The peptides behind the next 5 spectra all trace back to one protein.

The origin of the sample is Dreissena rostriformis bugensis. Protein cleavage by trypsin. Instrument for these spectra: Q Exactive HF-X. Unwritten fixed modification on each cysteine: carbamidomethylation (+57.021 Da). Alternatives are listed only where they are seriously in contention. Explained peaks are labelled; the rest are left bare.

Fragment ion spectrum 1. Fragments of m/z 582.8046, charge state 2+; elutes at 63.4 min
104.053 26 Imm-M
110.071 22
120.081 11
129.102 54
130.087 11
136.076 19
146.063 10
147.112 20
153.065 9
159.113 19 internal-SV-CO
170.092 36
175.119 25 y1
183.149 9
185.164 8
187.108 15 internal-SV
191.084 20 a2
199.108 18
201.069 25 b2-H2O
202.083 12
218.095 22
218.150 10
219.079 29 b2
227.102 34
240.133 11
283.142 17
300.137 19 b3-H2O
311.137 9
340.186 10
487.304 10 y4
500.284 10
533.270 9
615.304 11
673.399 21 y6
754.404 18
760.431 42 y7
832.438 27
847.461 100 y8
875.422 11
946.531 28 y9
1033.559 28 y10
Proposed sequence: MSVSSSVNVVR
Posterior probability: 99%
Close rivals: -

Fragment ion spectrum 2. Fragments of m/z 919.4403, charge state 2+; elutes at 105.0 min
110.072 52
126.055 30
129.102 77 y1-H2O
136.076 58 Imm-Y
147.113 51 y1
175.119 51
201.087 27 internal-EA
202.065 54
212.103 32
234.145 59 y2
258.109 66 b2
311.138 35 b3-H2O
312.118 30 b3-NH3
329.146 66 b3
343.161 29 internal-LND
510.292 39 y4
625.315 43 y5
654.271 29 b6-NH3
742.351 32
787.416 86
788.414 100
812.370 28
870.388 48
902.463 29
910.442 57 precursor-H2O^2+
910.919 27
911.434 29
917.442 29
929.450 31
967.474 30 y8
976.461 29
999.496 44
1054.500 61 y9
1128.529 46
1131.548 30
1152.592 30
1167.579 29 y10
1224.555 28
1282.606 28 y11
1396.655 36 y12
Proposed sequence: QEALNDLSDQVDYLSK
Posterior probability: 99%
Close rivals: -

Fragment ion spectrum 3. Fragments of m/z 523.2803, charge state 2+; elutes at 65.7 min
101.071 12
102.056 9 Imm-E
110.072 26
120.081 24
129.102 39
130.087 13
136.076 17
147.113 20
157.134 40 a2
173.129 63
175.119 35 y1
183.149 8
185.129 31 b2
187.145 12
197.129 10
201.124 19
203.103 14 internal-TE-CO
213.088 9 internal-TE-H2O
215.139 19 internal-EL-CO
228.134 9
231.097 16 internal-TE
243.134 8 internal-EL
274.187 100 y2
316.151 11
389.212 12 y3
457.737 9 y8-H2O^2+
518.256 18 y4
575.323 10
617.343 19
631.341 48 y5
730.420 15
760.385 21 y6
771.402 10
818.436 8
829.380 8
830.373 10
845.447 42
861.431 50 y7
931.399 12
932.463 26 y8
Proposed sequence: LATELEDVR
Posterior probability: 99%
Close rivals: -

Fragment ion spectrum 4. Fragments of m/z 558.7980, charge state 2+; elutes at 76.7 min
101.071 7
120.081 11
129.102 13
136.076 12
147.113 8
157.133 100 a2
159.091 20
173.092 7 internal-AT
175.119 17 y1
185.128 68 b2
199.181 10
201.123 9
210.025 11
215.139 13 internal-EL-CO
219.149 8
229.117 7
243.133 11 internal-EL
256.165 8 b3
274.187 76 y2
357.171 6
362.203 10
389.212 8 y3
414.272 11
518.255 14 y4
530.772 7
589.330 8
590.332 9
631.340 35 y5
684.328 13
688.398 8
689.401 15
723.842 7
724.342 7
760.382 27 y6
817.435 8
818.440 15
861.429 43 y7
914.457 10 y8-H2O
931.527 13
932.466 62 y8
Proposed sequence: ALATELEDVR
Posterior probability: 99%
Close rivals: -

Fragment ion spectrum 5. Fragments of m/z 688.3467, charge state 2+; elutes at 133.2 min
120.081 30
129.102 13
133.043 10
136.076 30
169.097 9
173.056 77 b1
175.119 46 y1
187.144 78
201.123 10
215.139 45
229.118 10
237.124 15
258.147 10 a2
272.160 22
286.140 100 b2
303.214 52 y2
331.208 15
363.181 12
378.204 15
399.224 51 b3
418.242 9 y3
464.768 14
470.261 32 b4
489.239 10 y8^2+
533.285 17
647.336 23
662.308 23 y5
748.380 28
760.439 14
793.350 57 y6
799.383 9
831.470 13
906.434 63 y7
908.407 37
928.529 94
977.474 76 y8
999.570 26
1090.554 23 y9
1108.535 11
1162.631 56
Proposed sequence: (carb)-ELLALMEDDKR
Posterior probability: 90%
Close rivals: -

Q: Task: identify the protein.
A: Paramyosin (DPMN_112278, A0A9D4QQI0, Dreissena polymorpha).

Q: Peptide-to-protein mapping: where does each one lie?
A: QEALNDLSDQVDYLSK (119-134), ALATELEDVR (603-612), LATELEDVR (604-612), ELLALMEDDKR (772-782), MSVSSSVNVVR (849-859).

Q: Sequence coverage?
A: 48 of its 868 residues (6%).